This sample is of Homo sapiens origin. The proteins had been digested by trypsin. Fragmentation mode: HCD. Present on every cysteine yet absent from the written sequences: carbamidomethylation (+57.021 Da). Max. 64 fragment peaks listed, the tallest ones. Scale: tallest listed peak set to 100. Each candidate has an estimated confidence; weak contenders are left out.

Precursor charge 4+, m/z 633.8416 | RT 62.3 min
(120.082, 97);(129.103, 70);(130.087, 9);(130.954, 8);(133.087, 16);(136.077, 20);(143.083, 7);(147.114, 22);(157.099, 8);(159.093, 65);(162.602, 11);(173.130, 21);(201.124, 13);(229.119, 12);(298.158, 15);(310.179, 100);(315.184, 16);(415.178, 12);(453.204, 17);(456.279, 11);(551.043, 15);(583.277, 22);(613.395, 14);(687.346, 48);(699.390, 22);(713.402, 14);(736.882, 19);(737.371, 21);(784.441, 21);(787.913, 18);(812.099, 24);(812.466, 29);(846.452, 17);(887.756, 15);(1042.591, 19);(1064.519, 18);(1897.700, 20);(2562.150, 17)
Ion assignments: 147.114 is y1; 310.179 is y2; 687.346 is y11++; 736.882 is y12++; 157.099 is b2; 699.390 is b6; 812.466 is b7; 130.087 is y1-NH3; 1042.591 is b9-H2O; 129.103 is a2; 173.130 is int TV-CO; 201.124 is int TV; 229.119 is int DI; 315.184 is int WK; 120.082 is imm(F); 136.077 is imm(Y); 159.093 is imm(W)
Interpretation: VGLWKDIFTVSMNEKFDLVYK
ID confidence: very likely, 90%
Monoisotopic mass: 2531.3134 Da; Precursor error: +9.4 ppm; Intensity explained: 64%; Cleavages seen: 7 of 20; From protein: Sulfotransferase 4A1 (SULT4A1, Q9BR01); Organism: Homo sapiens; Measured neutral mass: 2531.337 Da